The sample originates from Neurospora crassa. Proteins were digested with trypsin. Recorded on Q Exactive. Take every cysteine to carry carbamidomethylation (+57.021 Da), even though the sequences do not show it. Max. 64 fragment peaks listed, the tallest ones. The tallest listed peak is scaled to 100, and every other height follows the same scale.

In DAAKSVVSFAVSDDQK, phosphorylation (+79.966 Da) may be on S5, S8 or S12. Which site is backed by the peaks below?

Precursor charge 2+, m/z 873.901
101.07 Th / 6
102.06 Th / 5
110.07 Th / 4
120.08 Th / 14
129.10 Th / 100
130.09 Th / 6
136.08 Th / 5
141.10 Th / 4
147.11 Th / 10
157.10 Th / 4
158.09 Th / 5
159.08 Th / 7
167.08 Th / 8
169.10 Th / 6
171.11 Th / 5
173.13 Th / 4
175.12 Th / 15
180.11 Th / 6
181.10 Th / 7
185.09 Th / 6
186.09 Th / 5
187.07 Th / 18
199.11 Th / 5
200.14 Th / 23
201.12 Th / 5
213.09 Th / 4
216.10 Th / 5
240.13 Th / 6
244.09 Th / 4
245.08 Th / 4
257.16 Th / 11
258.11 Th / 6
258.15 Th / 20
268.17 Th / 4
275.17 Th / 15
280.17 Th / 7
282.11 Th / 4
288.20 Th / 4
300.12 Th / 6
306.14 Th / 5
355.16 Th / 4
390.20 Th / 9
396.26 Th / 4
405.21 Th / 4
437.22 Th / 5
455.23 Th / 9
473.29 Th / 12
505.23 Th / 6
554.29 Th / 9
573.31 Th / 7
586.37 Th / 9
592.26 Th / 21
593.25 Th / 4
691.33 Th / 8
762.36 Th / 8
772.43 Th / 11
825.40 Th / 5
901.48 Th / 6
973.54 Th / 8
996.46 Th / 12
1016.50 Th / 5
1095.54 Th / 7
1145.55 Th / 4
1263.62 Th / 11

The modification is on S5: DAAKS[Phospho]VVSFAVSDDQK. y9 at 996.46 and y10 at 1095.54 can be matched with the modification on S5, but not with it on S8. The observation of y5 at 592.26, y6 at 691.33 and y9 at 996.46 is consistent with S5 and inconsistent with S12.

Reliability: 99%
Fragment assignments:
101.07  immonium Q
120.08  immonium F
129.10  y1-18
130.09  y1-17
147.11  y1
159.08  a2
187.07  b2
257.16  y2-18
258.11  b3
258.15  y2-17
275.17  y2
306.14  int. SFA
390.20  y3
405.21  int. VSFA
505.23  y4
554.29  b6-98
592.26  y5
691.33  y6
762.36  y7
996.46  y9
1095.54  y10
1263.62  y12-98